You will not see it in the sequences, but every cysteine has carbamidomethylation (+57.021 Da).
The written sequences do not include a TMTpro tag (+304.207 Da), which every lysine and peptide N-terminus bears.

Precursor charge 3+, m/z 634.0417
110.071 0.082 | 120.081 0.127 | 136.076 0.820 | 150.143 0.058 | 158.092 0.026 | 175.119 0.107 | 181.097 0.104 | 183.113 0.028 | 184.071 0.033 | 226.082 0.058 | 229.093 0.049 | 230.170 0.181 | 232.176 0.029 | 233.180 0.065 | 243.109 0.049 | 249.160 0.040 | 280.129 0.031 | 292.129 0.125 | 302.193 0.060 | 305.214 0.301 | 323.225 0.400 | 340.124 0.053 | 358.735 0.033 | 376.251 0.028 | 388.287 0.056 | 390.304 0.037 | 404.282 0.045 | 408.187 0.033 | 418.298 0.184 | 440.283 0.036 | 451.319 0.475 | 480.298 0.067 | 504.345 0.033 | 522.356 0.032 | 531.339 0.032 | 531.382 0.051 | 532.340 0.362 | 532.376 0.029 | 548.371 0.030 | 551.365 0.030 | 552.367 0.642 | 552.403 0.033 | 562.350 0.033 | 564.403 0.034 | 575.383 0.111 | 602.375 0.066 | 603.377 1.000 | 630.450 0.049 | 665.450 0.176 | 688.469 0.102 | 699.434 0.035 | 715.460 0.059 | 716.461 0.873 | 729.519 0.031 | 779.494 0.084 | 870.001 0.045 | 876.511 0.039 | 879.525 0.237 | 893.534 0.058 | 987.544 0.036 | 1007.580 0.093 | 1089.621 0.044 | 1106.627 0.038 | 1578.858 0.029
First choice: LNAIYQNNLTK 99%
Error: -2.2 ppm; Share of listed intensity explained: 70%; Organism: Homo sapiens
Peak labels:
  451.32 y1
  552.37 y2
  665.45 y3
  779.49 y4
  893.53 y5
  418.30 b1
  532.34 b2
  603.38 b3
  716.46 b4
  879.53 b5
  1007.58 b6
  876.51 y5-NH3
  699.43 b4-NH3
  390.30 a1
  504.35 a2
  575.38 a3
  688.47 a4
  229.09 int NN
  243.11 int QN
  292.13 int YQ
  136.08 imm. Y
  305.21 cleaved tag

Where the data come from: Species sampled: Homo sapiens. The peptides come from proteins digested with trypsin. Which instrument and fragmentation? Orbitrap Exploris 480 and HCD.